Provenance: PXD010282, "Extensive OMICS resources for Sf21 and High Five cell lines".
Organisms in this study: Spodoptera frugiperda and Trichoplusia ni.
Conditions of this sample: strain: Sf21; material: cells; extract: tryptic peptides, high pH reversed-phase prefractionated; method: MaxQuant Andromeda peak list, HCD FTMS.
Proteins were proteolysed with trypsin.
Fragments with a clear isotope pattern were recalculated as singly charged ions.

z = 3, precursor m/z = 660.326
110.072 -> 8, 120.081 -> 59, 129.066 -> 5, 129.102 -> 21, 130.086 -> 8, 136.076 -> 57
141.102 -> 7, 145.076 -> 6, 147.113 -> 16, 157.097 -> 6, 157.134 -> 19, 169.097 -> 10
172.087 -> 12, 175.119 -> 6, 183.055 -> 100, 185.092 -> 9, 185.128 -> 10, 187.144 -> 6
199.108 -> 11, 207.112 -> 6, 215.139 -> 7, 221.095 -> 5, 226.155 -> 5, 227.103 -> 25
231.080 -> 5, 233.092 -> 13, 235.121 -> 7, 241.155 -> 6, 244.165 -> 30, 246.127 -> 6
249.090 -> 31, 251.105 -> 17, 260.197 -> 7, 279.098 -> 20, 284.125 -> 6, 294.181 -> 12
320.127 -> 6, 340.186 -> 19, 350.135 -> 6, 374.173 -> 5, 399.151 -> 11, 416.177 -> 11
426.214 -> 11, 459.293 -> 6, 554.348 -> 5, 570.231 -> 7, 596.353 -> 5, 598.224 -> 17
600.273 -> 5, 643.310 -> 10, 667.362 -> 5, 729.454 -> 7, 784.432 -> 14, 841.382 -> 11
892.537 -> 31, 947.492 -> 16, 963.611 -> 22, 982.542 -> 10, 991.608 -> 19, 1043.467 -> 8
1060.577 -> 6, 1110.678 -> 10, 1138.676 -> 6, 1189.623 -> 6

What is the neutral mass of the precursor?
The value is 1977.956 Da, the product of (m/z − 1.00728) and 3.

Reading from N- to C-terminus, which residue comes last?
The residue is lysine (K).

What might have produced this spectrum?
M(ox)TAPELMELYSTHAQLK
Conf.: 90%
Other contenders: MTAPELM(ox)ELYSTHAQLK (confidence 5%)
Localization is not certain.

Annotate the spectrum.
- 110.072: immonium H
- 129.102: y1-H2O
- 130.086: y1-NH3
- 136.076: immonium Y
- 147.113: y1
- 185.092: b2-CH4SO
- 221.095: a2
- 231.080: b2-H2O
- 249.090: b2
- 260.197: y2
- 320.127: b3
- 340.186: internal PEL
- 374.173: internal ELM
- 459.293: y4
- 596.353: y5
- 600.273: internal PELME
- 784.432: y7
- 947.492: y8
- 1060.577: y9
- 1189.623: y10

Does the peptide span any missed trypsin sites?
It has none.

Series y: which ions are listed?
y1, y2, y4, y5, y7, y8, y9 and y10.